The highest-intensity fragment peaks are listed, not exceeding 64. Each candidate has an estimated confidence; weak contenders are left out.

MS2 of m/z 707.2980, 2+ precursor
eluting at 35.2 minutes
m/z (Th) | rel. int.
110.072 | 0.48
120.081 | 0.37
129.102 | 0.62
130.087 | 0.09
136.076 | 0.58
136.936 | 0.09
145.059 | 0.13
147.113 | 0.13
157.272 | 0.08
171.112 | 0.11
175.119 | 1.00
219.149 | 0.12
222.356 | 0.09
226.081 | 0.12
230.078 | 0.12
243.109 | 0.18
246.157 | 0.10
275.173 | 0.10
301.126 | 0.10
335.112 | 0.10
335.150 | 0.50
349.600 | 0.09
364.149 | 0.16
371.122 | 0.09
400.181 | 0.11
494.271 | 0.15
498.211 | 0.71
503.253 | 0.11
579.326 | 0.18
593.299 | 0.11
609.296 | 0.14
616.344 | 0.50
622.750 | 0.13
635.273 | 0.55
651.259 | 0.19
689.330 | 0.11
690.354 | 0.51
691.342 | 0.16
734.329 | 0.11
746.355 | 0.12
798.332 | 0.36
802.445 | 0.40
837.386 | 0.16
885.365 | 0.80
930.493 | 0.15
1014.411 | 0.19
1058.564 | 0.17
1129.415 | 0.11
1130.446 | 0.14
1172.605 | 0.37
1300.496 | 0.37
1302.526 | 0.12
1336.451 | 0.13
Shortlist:
1. IGNDESYHYC[+57.0215]R [0.99]
Chemical formula: C59H84N18O21S
Calculated monoisotopic mass: 1412.5779 Da
Precursor mass error: +2.5 ppm
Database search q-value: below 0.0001
Protein match: 1,4-alpha-glucan branching enzyme (MEDL_23370, A0A8S3RKR2)
Position in protein: 542-552
Species: Mytilus edulis
Interpreted peaks: Imm-H = 110.072; Imm-Y = 136.076; b2+ = 171.112; y1+ = 175.119; int(ND) = 230.078; int(YH) = 301.126; y2+ = 335.150; b4+ = 400.181; y3+ = 498.211; y4+ = 635.273; y5+ = 798.332; y6+ = 885.365; y7+ = 1014.411; y10+ = 1300.496

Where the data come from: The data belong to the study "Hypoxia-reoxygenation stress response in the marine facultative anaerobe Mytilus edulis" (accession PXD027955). Source organism: Mytilus edulis. Conditions of this sample: material: digestive gland mitochondria; extract: phosphoprotein enrichment; treatment: normoxic control. Cleaved with trypsin. Data were collected on Q Exactive.